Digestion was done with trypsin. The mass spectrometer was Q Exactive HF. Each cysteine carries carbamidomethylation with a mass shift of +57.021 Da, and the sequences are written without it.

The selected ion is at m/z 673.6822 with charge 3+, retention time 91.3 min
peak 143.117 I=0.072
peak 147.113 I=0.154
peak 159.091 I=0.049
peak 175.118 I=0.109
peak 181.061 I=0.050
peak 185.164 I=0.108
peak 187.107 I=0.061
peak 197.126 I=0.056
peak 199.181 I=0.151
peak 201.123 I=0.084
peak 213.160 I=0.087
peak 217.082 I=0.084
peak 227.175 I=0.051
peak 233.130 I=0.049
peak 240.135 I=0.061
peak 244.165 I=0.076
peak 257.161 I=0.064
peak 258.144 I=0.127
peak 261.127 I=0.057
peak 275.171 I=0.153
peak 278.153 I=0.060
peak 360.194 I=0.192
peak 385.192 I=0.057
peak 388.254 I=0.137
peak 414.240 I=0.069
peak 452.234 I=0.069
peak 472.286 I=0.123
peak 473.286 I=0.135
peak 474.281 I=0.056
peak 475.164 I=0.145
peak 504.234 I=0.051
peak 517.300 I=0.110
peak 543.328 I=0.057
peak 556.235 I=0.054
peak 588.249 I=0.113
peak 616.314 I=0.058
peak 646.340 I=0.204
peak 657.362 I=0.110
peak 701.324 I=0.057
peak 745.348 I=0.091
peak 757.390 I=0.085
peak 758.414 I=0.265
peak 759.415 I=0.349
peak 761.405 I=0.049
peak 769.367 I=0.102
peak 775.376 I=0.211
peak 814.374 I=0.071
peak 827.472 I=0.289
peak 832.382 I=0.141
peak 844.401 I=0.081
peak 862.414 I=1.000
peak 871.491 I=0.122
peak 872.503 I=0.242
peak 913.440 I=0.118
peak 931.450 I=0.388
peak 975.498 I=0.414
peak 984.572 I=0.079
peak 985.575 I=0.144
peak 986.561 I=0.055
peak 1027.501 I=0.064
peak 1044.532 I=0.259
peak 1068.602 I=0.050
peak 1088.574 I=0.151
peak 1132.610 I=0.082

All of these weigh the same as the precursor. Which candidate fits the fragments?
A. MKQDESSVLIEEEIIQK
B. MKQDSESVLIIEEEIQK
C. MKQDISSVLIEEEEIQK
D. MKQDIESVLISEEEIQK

D. Matched b and y ions per candidate: 4 for A, 6 for B, 7 for C and 14 for D.

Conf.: secure
What each peak is:
| m/z | ion |
|---|---|
| 147.113 | y1 |
| 187.107 | internal SV |
| 199.181 | internal LI-CO |
| 201.123 | internal IS |
| 217.082 | internal ES |
| 227.175 | internal LI |
| 257.161 | y2-H2O |
| 258.144 | y2-NH3 |
| 275.171 | y2 |
| 388.254 | y3 |
| 475.164 | internal SEEE |
| 517.300 | y4 |
| 616.314 | b5 |
| 646.340 | y5 |
| 745.348 | b6 |
| 775.376 | y6 |
| 814.374 | b7-H2O |
| 832.382 | b7 |
| 844.401 | y7-H2O |
| 862.414 | y7 |
| 913.440 | b8-H2O |
| 931.450 | b8 |
| 975.498 | y8 |
| 1027.501 | b9-NH3 |
| 1044.532 | b9 |
| 1088.574 | y9 |
Probably co-isolated: LVM[+15.9949]LLTNAPSIR/2 at m/z 672.39, with y1 175.118, b2 213.160, b3 360.194, y4 472.286, y6 657.362, y7 758.414, y8 871.491